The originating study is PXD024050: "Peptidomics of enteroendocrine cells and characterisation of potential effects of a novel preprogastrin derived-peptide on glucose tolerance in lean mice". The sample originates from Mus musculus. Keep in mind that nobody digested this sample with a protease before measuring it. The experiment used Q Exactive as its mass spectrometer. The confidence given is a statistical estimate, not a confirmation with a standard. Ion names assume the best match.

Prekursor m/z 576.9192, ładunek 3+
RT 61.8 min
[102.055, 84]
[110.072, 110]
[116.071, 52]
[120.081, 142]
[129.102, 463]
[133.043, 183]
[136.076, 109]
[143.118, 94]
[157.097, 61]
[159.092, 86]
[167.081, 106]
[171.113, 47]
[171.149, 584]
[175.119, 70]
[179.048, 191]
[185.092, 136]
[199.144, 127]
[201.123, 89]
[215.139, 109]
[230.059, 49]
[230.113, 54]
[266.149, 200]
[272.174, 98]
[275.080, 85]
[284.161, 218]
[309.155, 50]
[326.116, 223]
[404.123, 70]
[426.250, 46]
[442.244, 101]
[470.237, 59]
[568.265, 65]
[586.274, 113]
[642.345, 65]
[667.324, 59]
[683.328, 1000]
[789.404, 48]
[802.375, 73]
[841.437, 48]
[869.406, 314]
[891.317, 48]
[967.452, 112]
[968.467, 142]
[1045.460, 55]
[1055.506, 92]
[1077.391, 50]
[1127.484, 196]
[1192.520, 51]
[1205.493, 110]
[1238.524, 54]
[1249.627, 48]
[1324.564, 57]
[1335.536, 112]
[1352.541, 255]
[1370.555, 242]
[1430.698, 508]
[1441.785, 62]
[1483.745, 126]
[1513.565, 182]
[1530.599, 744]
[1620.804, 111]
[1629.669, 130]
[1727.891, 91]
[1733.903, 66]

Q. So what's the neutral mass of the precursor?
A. Applying (m/z − 1.00728) × 3 yields 1727.736 Da.

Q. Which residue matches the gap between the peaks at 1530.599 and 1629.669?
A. A residue mass of 99.068, that of valine (V), matches the observed gap of 99.070.

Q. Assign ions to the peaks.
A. y11 at 1530.599, a2 at 171.149, y2 at 326.116, y8 at 1127.484, y1 at 179.048, imm(C(cam)) at 133.043, y11-NH3 at 1513.565, imm(F) at 120.081, y12 at 1629.669, b2 at 199.144, y7 at 967.452, imm(W) at 159.092, imm(E) at 102.055, internal C(cam)NE at 404.123, y9-H2O at 1238.524

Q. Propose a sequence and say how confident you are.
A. VVC(cam)NEC(cam)GNRWKFC(cam)
Assignment confidence: very high

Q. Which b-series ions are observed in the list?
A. b2.

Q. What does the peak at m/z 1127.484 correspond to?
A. The ion at m/z 1127.484 is y8, corresponding to the last 8 residues (CGNRWKFC), charge 1+.